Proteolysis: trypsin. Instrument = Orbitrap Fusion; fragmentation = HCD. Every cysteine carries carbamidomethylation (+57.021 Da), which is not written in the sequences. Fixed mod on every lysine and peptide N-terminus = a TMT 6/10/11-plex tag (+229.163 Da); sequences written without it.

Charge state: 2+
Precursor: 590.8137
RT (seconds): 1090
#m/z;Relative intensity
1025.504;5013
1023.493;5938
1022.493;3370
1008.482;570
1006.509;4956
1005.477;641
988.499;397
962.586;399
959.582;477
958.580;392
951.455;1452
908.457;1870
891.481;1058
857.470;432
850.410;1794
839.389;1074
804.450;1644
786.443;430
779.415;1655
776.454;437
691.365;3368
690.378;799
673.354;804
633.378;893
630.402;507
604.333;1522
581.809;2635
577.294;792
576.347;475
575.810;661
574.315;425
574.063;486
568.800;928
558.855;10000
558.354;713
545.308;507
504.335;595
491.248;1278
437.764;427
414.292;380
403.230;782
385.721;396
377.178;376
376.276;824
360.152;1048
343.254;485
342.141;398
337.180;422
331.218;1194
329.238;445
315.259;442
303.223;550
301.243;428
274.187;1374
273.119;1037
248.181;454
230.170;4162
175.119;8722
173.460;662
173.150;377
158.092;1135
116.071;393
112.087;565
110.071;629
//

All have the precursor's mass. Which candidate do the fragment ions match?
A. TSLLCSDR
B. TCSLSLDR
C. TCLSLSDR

Best fit: C
Matched b and y ion counts: 7 for A, 9 for B and 12 for C.

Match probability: 99%
Explained peaks:
- y1, 175.119
- y3, 377.178
- y5, 577.294
- y6, 690.378
- y7, 850.410
- b1, 331.218
- b2, 491.248
- b3, 604.333
- b4, 691.365
- b5, 804.450
- b6, 891.481
- b7, 1006.509
- y1-NH3, 158.092
- y2-NH3, 273.119
- y3-NH3, 360.152
- y6-NH3^2, 337.180
- b4-H2O, 673.354
- b5-H2O, 786.443
- b7-H2O, 988.499
- a1, 303.223
- a5, 776.454
- precursor-H2O^2, 581.809
- imm R-NH3, 112.087
- tag ion, 230.170